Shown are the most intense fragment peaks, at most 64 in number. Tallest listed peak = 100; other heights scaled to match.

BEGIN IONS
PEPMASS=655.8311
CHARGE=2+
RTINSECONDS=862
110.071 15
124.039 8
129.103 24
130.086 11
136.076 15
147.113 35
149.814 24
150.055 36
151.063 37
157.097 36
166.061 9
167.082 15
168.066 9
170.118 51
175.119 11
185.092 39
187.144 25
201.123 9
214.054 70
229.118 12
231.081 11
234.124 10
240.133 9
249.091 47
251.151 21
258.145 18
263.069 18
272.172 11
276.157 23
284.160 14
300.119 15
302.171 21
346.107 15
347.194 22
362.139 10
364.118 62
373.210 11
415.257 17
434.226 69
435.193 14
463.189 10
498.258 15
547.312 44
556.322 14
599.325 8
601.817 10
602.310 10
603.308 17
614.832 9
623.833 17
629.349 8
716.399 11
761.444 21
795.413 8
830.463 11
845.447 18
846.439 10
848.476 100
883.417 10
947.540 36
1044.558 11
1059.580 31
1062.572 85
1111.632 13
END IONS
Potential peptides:
1. TM(+15.99)DVSK(+86.04)LSAEK - 90%
Matched intensity: 57%; From protein: Proteasome subunit alpha type-4 (Psma4, Q9R1P0); Location: 200-210; Protein's organism: Mus musculus; Residues whose order the peaks leave open: T1-M2
Interpreted peaks:
129.10 → y1-18
130.09 → y1-17
147.11 → y1
185.09 → b2-64
201.12 → internal LS
231.08 → b2-18
249.09 → b2
258.15 → y2-18
263.07 → internal M(+15.99)D
276.16 → y2
284.16 → internal SK(+86.04)-18
300.12 → b3-64
302.17 → internal SK(+86.04)
346.11 → b3-18
347.19 → y3
362.14 → internal M(+15.99)DV
364.12 → b3
415.26 → internal SK(+86.04)L
434.23 → y4
435.19 → a4
463.19 → b4
547.31 → y5
623.83 → parent-64(2+)
761.44 → y6
830.46 → y7-18
848.48 → y7
947.54 → y8
1044.56 → y9-18
1062.57 → y9

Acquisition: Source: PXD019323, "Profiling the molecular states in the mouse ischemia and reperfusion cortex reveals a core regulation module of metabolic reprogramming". Sample origin: Mus musculus. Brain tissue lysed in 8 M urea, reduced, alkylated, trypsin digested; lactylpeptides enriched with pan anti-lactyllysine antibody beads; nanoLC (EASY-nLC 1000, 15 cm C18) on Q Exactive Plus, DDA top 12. Protease: trypsin. These are HCD spectra acquired on Q Exactive Plus.